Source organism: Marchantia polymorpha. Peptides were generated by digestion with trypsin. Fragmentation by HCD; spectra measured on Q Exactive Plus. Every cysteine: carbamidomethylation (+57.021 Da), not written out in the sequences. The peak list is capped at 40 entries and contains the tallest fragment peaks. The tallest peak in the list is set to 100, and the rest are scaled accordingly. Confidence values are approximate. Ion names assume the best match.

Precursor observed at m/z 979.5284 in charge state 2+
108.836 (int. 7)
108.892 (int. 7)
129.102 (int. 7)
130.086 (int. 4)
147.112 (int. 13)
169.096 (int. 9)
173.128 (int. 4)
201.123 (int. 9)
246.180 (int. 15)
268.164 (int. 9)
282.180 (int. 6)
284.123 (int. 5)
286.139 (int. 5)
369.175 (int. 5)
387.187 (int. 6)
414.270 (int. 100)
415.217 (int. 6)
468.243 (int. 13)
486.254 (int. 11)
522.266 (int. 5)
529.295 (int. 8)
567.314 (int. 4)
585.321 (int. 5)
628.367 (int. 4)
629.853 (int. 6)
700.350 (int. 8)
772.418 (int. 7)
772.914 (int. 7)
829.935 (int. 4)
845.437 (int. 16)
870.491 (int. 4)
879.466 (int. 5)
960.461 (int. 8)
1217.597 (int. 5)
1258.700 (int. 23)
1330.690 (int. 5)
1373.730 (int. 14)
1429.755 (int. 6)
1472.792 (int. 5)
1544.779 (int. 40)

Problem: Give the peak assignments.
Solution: {"147.112": "y1", "246.180": "y2", "414.270": "y4", "529.295": "y5", "628.367": "y6", "870.491": "y8", "1258.700": "y11", "629.853": "y11^2+", "1373.730": "y12", "1472.792": "y13", "772.418": "y14^2+", "829.935": "y15^2+", "879.466": "y16^2+", "201.123": "b2", "415.217": "b4", "486.254": "b5", "585.321": "b6", "700.350": "b7", "960.461": "b9", "1217.597": "b11", "1330.690": "b12", "1429.755": "b13", "1544.779": "b14", "129.102": "y1-18", "130.086": "y1-17", "282.180": "b3-18", "468.243": "b5-18", "567.314": "b6-18", "173.128": "a2", "169.096": "PA internal", "268.164": "PAV internal", "284.123": "DPA internal", "286.139": "VDA internal", "387.187": "TVDA internal", "772.914": "y14^2+ iso1"}

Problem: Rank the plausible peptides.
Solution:
1) VTVDAVDPYKEIVDPAVK, probability 99%

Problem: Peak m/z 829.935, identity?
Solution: The ion at m/z 829.935 is y15^2+, corresponding to the last 15 residues (DAVDPYKEIVDPAVK), charge 2+.

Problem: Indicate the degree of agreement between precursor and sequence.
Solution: Calc. m/z 979.5277, error +0.7 ppm.

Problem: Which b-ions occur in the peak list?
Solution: b2, b4, b5, b6, b7, b9, b11, b12, b13 and b14.